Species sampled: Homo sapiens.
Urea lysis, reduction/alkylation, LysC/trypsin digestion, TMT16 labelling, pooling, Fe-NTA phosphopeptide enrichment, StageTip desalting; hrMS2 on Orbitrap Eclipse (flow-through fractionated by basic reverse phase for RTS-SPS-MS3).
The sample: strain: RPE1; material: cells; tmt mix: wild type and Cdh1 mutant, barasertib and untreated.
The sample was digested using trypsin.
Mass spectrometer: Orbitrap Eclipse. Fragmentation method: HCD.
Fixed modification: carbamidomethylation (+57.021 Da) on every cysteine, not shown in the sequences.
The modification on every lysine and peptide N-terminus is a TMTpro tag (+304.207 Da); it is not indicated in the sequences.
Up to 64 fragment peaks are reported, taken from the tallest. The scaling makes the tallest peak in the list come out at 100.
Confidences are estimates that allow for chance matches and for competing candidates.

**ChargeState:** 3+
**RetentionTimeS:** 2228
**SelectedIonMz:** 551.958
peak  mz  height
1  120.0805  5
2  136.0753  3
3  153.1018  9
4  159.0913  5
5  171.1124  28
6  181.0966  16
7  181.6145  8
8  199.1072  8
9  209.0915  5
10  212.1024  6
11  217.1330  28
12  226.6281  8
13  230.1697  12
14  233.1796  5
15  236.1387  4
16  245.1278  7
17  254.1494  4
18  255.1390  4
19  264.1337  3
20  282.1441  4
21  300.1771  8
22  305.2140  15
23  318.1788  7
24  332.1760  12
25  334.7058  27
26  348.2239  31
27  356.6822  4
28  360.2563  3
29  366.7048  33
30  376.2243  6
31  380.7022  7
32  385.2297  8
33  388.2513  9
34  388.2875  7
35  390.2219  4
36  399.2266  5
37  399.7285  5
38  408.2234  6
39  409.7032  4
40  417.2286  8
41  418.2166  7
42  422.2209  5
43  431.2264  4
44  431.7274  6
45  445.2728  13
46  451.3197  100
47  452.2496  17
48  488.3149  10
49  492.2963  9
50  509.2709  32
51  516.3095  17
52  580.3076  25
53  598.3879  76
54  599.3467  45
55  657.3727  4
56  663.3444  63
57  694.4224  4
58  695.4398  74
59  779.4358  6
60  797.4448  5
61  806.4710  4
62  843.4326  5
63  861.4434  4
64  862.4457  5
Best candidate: M(ox)GAT(ph)PTPFK
Conf.: confident, 99%
Elemental formula: C59[13C]14H119N12[15N]4O22PS
Share of listed intensity explained: 61%
Bonds covered: 6 of 8
Ion assignments: immonium F = 120.0805; internal PT-CO = 171.1124; internal PT-H2O = 181.0966; internal PT = 199.1072; internal PF-CO = 217.1330; internal PF = 245.1278; cleaved tag = 305.2140; y3++ = 348.2239; b2-CH4SO+ = 445.2728; y1+ = 451.3197; b1+ = 452.2496; b2+ = 509.2709; b3-CH4SO+ = 516.3095; b3+ = 580.3076; y2+ = 598.3879; b4-H3PO4+ = 663.3444; y3+ = 695.4398; b6-H3PO4+ = 861.4434; b6-H3PO4+ 13C = 862.4457